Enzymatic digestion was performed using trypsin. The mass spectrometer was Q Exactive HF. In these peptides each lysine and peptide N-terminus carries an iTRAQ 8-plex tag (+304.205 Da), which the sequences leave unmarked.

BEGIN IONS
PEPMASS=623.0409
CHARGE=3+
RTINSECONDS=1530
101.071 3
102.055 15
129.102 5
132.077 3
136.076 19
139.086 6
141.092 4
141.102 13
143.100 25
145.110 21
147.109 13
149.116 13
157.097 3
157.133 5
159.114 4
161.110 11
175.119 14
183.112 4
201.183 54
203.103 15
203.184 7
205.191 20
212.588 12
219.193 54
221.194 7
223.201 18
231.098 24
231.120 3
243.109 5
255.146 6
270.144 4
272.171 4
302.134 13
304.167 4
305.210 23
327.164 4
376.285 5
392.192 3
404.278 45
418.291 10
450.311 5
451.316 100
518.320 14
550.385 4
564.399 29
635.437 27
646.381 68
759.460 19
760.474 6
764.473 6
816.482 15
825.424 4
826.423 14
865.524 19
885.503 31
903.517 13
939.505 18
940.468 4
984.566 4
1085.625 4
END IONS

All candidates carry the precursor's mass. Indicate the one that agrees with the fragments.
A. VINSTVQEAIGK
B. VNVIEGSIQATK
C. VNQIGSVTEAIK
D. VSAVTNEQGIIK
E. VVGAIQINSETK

C - VNQIGSVTEAIK. Number of matched b and y ions: 2 for A, 3 for B, 11 for C, 3 for D and 2 for E.

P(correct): 99%
Identified fragments:
- y1, 451.32
- b3, 646.38
- b1, 404.28
- b6-18, 885.50
- y2, 564.40
- y3, 635.44
- internal-TE, 231.10
- whole tag, 305.21
- b4, 759.46
- y5, 865.52
- internal-TE-28, 203.10
- b5, 816.48
- Imm-E, 102.06
- b2, 518.32
- internal-TEA, 302.13
- b6, 903.52
- y4, 764.47
- internal-NQ, 243.11
- a1, 376.29
- b7-18, 984.57
- b8-18, 1085.63
- Imm-Q, 101.07